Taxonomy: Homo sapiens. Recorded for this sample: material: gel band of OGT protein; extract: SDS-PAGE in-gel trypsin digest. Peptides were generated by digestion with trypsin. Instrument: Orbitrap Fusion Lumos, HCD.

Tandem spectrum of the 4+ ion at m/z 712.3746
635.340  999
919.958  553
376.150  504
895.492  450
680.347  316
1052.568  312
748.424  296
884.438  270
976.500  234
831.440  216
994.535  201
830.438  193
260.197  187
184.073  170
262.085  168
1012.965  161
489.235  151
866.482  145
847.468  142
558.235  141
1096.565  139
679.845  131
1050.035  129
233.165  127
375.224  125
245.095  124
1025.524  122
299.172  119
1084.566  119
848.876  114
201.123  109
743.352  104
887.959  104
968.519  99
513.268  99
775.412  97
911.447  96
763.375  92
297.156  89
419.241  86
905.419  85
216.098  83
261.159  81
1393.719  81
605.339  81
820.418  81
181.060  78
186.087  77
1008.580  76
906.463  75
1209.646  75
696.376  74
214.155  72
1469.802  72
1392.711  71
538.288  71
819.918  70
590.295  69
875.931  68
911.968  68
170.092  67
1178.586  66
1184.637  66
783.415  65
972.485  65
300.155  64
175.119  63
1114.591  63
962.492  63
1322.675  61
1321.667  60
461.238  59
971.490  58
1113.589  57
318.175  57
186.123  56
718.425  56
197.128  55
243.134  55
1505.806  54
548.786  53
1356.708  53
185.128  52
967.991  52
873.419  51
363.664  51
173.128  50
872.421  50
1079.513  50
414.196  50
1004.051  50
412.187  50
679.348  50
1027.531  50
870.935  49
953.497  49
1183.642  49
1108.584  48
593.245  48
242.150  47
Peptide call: NM[Oxidation]GKPAQPALSREELEALFLPYDLK
Match probability: 99%
PTMs: oxidation on M2
Formula: C128H204N32O39S
Precursor mass error: +0.3 ppm
Explained intensity: 52%
Backbone bonds with an ion: 14 of 24
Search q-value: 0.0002
Source protein: RNA cytidine acetyltransferase (NAT10, Q9H0A0)
Residues: 799-823
Species: Homo sapiens
Measured neutral mass: 2845.469 Da
Peak labels: 173.128 [int. LS-CO], 185.128 [int. AL], 186.123 [int. GK], 201.123 [int. LS], 233.165 [int. LF-CO], 243.134 [int. EL], 260.197 [y2], 261.159 [int. LF], 262.085 [b2], 297.156 [int. PAQ], 318.175 [y5++], 363.664 [b7-NH3++], 375.224 [y3], 376.150 [int. PYD], 461.238 [int. EALF], 489.235 [int. LPYD], 538.288 [y4], 635.340 [y5], 679.348 [b7-CH4SO], 696.376 [parent-CH4SO++++], 743.352 [b7], 748.424 [y6], 763.375 [b14++], 819.918 [b15++], 820.418 [b15++ M+1], 875.931 [b16-NH3++], 884.438 [b16++], 895.492 [y7], 911.447 [b9], 919.958 [b17++], 967.991 [b18-NH3++], 968.519 [y16++], 976.500 [b18++], 1004.051 [y17++], 1008.580 [y8], 1050.035 [b19++], 1052.568 [y18++]